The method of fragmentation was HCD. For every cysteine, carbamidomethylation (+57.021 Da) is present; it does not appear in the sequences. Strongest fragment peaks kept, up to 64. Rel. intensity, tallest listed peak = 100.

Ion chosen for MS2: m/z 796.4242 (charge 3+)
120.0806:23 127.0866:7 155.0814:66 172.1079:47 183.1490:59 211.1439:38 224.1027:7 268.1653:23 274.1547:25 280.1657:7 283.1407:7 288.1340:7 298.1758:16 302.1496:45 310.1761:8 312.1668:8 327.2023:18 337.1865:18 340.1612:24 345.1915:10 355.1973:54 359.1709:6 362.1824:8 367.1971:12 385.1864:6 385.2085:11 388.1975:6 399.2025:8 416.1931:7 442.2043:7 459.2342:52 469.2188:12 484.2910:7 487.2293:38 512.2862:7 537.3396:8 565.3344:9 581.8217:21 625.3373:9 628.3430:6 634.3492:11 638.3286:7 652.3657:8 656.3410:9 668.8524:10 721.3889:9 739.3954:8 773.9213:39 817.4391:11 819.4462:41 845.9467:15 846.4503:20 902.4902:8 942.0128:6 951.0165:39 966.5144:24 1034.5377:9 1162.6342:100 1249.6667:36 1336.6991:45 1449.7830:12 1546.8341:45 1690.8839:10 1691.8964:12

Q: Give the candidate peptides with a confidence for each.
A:
  GGAPGFPLGSPLSSPVFPRAGFGSK, probability 0.99

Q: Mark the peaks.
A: 1162.6342 = y11 | 155.0814 = int PG | 183.1490 = int PL-28 | 355.1973 = int PLGS | 459.2342 = a6 | 1336.6991 = y13 | 302.1496 = int PGF | 1546.8341 = y15 | 819.4462 = y8 | 951.0165 = y19(2+) | 773.9213 = y15(2+) | 487.2293 = b6 | 211.1439 = int PL | 1249.6667 = y12 | 966.5144 = y9 | 340.1612 = b5 | 268.1653 = int PLG | 120.0806 = immonium F | 581.8217 = y11(2+) | 846.4503 = y17(2+) 13C | 298.1758 = int SPL | 845.9467 = y17(2+) | 469.2188 = b6-18 | 1691.8964 = y17 13C | 1449.7830 = y14 | 817.4391 = y16(2+) | 385.2085 = int SPLS | 668.8524 = y13(2+) | 1690.8839 = y17 | 625.3373 = y12(2+) | 565.3344 = int PLGSPL | 399.2025 = int PGFP | 312.1668 = a5 | 902.4902 = y18(2+) | 127.0866 = int PG-28 | 280.1657 = int SPL-18 | 512.2862 = int PGFPL | 283.1407 = b4 | 942.0128 = y19-18(2+)

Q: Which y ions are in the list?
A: y8, y9, y11, y12, y13, y14, y15, y16, y17, y18 and y19.